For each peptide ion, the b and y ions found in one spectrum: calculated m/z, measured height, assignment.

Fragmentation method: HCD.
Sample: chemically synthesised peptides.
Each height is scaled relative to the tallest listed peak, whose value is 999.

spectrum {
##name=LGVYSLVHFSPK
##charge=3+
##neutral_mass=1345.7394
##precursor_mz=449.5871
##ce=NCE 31
m/z|norm. int.|label
147.113|120|y1
171.113|350|b2
244.166|410|y2
270.181|60|b3
308.166|160|y5²⁺
331.198|380|y3
357.700|120|y6²⁺
414.242|180|y7²⁺
457.758|539|y8²⁺
478.266|340|y4
520.277|40|b5
539.290|999|y9²⁺
588.824|120|y10²⁺
615.325|759|y5
617.335|350|y11²⁺
714.393|689|y6
827.477|380|y7
914.509|829|y8
1077.573|420|y9
}

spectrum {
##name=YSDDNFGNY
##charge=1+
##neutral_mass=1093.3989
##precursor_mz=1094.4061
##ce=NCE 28
m/z|norm. int.|label
182.081|41|y1
251.103|178|b2
296.124|178|y2
353.146|178|y3
366.130|150|b3
481.157|493|b4
500.214|287|y4
595.199|575|b5
614.257|123|y5
742.268|999|b6
799.289|260|b7
844.311|27|y7
913.332|370|b8
931.343|55|y8
}

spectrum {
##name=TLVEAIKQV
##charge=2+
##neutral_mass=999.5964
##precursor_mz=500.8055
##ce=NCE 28
m/z|norm. int.|label
118.086|50|y1
215.139|999|b2
246.145|100|y2
314.207|120|b3
374.240|300|y3
393.740|80|y7²⁺
442.266|60|b8²⁺
443.250|50|b4
487.324|130|y4
514.287|90|b5
558.361|320|y5
627.371|50|b6
687.404|460|y6
755.466|20|b7
786.472|699|y7
883.525|60|b8
899.556|10|y8
}

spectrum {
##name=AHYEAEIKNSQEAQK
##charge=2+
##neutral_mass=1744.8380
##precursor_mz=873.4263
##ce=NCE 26
m/z|norm. int.|label
209.103|666|b2
372.167|333|b3
701.289|333|b6
769.378|999|y13²⁺
800.374|666|b14²⁺
814.373|666|b7
932.480|333|y8
}

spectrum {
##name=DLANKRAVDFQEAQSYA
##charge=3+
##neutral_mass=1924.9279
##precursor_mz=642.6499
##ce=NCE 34
m/z|norm. int.|label
229.118|589|b2
253.118|759|y2
300.155|220|b3
340.150|80|y3
414.198|40|b4
434.754|60|b8²⁺
492.267|170|b9²⁺
565.801|280|b10²⁺
629.831|490|b11²⁺
694.352|999|b12²⁺
698.394|100|b6
729.870|789|b13²⁺
769.432|90|b7
793.900|340|b14²⁺
837.416|150|b15²⁺
868.500|190|b8
983.527|240|b9
1130.595|80|b10
1258.654|60|b11
}

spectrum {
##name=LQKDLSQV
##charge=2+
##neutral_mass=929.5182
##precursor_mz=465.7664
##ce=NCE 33
m/z|norm. int.|label
118.086|729|y1
242.150|689|b2
246.145|130|y2
299.682|50|b5²⁺
333.177|180|y3
343.198|170|b6²⁺
446.261|50|y4
485.272|460|b4
561.288|50|y5
598.356|310|b5
685.388|290|b6
689.383|999|y6
813.446|150|b7
817.441|240|y7
}

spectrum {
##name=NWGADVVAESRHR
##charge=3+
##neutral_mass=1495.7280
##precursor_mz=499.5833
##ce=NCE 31
m/z|norm. int.|label
175.119|80|y1
278.159|30|y4²⁺
301.130|50|b2
312.178|20|y2
358.151|10|b3
378.199|30|y6²⁺
427.733|90|y7²⁺
477.267|140|y8²⁺
534.781|110|y9²⁺
555.311|20|y4
570.299|130|y10²⁺
598.810|999|y11²⁺
691.850|60|y12²⁺
755.391|10|y6
}

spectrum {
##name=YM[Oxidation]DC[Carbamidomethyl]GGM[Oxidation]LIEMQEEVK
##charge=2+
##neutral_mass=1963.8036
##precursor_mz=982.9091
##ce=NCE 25
m/z|norm. int.|label
147.113|111|y1
246.181|166|y2
311.106|333|b2
375.224|166|y3
426.133|166|b3
504.266|166|y4
586.164|55|b4
632.325|278|y5
763.365|333|y6
827.860|111|y14²⁺
892.408|999|y7
960.326|111|b8
1005.492|222|y8
1073.410|333|b9
1202.453|111|b10
1322.633|111|y11
1379.655|222|y12
1654.712|111|y14
}

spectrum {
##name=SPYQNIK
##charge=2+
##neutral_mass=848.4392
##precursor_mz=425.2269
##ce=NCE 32
m/z|norm. int.|label
147.113|210|y1
185.092|180|b2
260.197|70|y2
333.184|30|y5²⁺
348.155|30|b3
374.240|220|y3
381.711|799|y6²⁺
476.214|20|b4
502.298|310|y4
590.257|40|b5
665.362|999|y5
762.414|150|y6
}

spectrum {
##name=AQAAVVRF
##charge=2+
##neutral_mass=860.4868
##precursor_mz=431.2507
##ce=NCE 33
m/z|norm. int.|label
166.086|80|y1
200.103|350|b2
271.140|100|b3
322.187|60|y2
342.177|10|b4
421.256|160|y3
520.324|170|y4
591.361|380|y5
662.398|999|y6
790.457|10|y7
}

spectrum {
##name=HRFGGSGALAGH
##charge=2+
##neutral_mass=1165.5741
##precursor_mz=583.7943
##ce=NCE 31
m/z|norm. int.|label
156.077|999|y1
213.098|599|y2
284.135|310|y3
294.167|60|b2
385.688|90|b8²⁺
397.219|70|y4
442.230|110|b9²⁺
477.749|50|b10²⁺
506.260|90|b11²⁺
515.265|30|y11²⁺
770.369|90|b8
873.421|70|y10
883.453|250|b9
954.490|350|b10
1011.512|609|b11
1029.522|40|y11
}

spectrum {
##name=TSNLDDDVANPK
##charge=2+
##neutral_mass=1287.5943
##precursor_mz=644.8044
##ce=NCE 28
m/z|norm. int.|label
147.113|30|y1
189.087|160|b2
244.166|300|y2
303.130|200|b3
358.208|130|y3
416.214|70|b4
429.246|150|y4
493.743|20|y9²⁺
528.314|110|y5
531.241|30|b5
550.765|30|y10²⁺
643.341|120|y6
758.368|300|y7
761.295|10|b7
860.363|10|b8
873.395|999|y8
986.479|360|y9
1100.522|290|y10
1187.554|40|y11
}

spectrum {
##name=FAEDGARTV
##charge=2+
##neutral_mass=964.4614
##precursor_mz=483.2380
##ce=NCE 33
m/z|norm. int.|label
118.086|20|y1
219.113|380|b2
219.134|20|y2
348.155|20|b3
375.235|50|y3
446.272|50|y4
503.294|639|y5
618.321|539|y6
747.363|999|y7
818.400|559|y8
}